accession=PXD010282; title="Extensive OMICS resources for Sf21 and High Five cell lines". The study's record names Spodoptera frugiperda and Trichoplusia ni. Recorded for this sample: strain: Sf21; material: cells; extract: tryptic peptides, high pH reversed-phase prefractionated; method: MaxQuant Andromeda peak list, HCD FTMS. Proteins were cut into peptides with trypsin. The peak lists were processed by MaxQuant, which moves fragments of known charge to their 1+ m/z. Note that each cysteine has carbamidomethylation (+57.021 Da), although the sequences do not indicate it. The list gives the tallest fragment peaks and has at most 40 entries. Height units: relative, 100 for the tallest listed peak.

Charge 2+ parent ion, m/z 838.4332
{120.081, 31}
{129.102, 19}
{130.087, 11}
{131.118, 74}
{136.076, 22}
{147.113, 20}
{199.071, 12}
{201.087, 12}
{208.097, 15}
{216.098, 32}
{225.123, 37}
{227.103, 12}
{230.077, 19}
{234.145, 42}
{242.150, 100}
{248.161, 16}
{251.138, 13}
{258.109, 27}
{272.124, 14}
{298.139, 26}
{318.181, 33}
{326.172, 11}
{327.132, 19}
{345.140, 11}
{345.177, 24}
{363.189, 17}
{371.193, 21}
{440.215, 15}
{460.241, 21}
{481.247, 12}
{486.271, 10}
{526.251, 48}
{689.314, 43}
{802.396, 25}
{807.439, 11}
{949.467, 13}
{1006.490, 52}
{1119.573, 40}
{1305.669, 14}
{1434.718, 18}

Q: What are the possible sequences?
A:
1. LQESVLGFLYYESK (99%)

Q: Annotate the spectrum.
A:
y1 147.113
y2 234.145
y3 363.189
y4 526.251
y5 689.314
y6 802.396
y7 949.467
y8 1006.490
y9 1119.573
y11 1305.669
y12 1434.718
b2 242.150
b3 371.193
y1-H2O 129.102
y1-NH3 130.087
y3-H2O 345.177
b2-NH3 225.123
b4-H2O 440.215
internal-QE 258.109
internal-LGF 318.181
internal-YY 327.132
internal-QES 345.140
internal-GFLY 481.247
imm. F 120.081
imm. Y 136.076

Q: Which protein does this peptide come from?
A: UDP-glucosyltransferase 2 (LOC118277906, A0A9R0DZW3, Spodoptera frugiperda), residues 220 to 233.